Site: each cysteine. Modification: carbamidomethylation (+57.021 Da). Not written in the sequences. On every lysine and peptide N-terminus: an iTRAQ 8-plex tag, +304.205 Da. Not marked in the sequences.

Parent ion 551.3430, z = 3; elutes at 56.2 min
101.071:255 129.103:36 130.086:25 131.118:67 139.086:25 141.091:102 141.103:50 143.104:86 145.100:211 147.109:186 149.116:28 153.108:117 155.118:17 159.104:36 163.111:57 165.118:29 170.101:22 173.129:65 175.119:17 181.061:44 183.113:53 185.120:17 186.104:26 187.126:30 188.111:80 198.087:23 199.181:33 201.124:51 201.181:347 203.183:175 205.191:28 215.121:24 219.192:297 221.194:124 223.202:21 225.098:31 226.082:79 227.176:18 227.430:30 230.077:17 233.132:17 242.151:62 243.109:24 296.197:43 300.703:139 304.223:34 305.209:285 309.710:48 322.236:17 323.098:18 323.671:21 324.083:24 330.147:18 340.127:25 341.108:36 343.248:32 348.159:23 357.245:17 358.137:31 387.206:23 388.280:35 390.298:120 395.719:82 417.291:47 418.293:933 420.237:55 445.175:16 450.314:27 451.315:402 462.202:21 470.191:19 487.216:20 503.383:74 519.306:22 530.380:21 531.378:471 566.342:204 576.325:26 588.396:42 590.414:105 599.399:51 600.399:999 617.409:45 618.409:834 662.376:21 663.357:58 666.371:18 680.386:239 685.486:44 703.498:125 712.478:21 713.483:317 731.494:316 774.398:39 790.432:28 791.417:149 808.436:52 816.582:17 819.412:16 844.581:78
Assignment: LLSLLQNDK
How sure: 99%
Other candidates: n/a
PTMs: only the fixed ones
Explained intensity: 64%
Cleavages seen: 8 of 8
Source protein: Sepiapterin reductase (SPR, A0A452FWA7)
Neutral mass: 1651.007 Da
Residues whose order the peaks leave open: none
Marked peaks:
451.315 y(1)
566.342 y(2)
680.386 y(3)
808.436 y(4)
418.293 b(1)
531.378 b(2)
618.409 b(3)
731.494 b(4)
844.581 b(5)
662.376 y(3)-H2O
663.357 y(3)-NH3
790.432 y(4)-H2O
791.417 y(4)-NH3
395.719 y(4)-H2O(2+)
600.399 b(3)-H2O
713.483 b(4)-H2O
390.298 a(1)
503.383 a(2)
590.414 a(3)
703.498 a(4)
816.582 a(5)
173.129 LS-CO internal
183.113 LS-H2O internal
199.181 LL-CO internal
201.124 LS internal
227.176 LL internal
230.077 ND internal
242.151 LQ internal
243.109 QN internal
358.137 QND internal
101.071 Q immonium
305.209 cleaved tag

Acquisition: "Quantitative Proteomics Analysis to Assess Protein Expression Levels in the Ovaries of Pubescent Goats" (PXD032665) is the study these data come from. The sample was prepared from Capra hircus. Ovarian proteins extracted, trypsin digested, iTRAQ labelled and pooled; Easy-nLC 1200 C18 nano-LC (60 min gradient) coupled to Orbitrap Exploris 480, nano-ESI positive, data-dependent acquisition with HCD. Conditions of this sample: strain: Anhui white goat; material: ovary; itraq mix: prepubertal and pubertal ovaries. Digestion: trypsin.